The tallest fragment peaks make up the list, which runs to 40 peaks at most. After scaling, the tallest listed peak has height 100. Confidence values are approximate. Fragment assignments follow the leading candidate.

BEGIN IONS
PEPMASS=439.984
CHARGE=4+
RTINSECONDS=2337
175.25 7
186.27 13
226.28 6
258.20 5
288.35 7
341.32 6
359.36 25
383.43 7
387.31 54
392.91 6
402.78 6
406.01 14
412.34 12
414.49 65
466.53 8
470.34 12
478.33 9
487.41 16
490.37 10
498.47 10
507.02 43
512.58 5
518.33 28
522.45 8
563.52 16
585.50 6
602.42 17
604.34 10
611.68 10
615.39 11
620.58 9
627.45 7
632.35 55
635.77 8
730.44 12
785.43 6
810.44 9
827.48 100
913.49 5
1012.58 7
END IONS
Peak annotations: y1 175.25; b2 258.20; y2 288.35; y3-H2O 341.32; y3 359.36; b3 387.31; b7-H2O 2+ 392.91; y7 2+ 414.49; y4-NH3 470.34; y8 2+ 478.33; y4 487.41; a4 490.37; y9 2+ 507.02; b4 518.33; y10 2+ 563.52; y5 602.42; a5 604.34; b5-NH3 615.39; y11 2+ 620.58; b5 632.35; b11 2+ 635.77; y6 730.44; b7-NH3 785.43; y7 827.48; b8-NH3 913.49; y9 1012.58
Candidates, best first:
1. RTEMNIGKPQDQALR (99%)
PTMs: none; Monoisotopic mass: 1755.9050 Da; From protein: Septin-9 isoform X1 (SEPTIN9, A0A6J0T3T9); Protein's organism: Pogona vitticeps

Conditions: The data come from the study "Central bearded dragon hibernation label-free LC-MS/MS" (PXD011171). This sample is of Pogona vitticeps origin. The peptides result from digestion with trypsin. Instrument used: Orbitrap Fusion Lumos. MS2 resolution: low (0.5 m/z tolerance).